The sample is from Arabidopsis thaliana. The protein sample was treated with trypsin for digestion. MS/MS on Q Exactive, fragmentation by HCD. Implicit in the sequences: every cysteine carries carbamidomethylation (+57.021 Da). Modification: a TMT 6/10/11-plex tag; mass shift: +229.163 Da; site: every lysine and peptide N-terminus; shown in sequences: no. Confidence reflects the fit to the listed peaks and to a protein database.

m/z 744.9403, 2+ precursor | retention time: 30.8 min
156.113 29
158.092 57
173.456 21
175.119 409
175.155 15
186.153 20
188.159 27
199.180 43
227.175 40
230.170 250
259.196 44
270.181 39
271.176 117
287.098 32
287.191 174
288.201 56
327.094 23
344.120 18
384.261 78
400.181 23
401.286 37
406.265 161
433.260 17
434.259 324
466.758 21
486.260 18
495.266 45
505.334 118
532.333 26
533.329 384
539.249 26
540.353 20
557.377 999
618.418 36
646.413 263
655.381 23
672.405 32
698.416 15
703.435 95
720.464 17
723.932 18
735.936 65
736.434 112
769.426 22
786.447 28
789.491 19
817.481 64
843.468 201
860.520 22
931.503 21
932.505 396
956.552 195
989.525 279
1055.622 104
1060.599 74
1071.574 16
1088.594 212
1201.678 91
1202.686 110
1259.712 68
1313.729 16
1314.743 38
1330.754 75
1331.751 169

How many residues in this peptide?
12 residues in total.

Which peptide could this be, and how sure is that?
GFVLGNDGVLLR 99%

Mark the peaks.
{"y(5)": 557.377, "y(1)": 175.119, "b(7)": 932.505, "b(3)": 533.329, "b(2)": 434.259, "b(8)": 989.525, "b(4)": 646.413, "tag ion": 230.170, "b(9)": 1088.594, "y(8)": 843.468, "y(9)": 956.552, "b(1)": 287.191, "a(2)": 406.265, "a(3)": 505.334, "y(2)-17": 271.176, "prec-17(2+)": 736.434, "y(11)": 1202.686, "y(10)": 1055.622, "b(5)": 703.435, "b(10)": 1201.678, "y(3)-17": 384.261, "a(9)": 1060.599, "prec-18(2+)": 735.936, "b(6)": 817.481, "y(1)-17": 158.092, "y(2)": 288.201, "a(1)": 259.196, "internal LL-28": 199.180, "internal LL": 227.175, "internal VLG": 270.181, "y(3)": 401.286, "a(4)": 618.418, "y(6)": 672.405, "internal GND": 287.098, "y(7)": 786.447, "internal LGND": 400.181, "y(6)-17": 655.381, "y(7)-17": 769.426, "y(5)-17": 540.353, "internal GNDG": 344.120, "b(9)-17": 1071.574}

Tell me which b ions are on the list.
b1, b2, b3, b4, b5, b6, b7, b8, b9 and b10.

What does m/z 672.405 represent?
The ion at m/z 672.405 is y(6), corresponding to the last 6 residues (DGVLLR), charge 1+.

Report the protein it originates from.
Photosystem II stability/assembly factor HCF136, chloroplastic (HCF136, O82660), residues 389 to 400 (not unique: other genes encoding it, 3).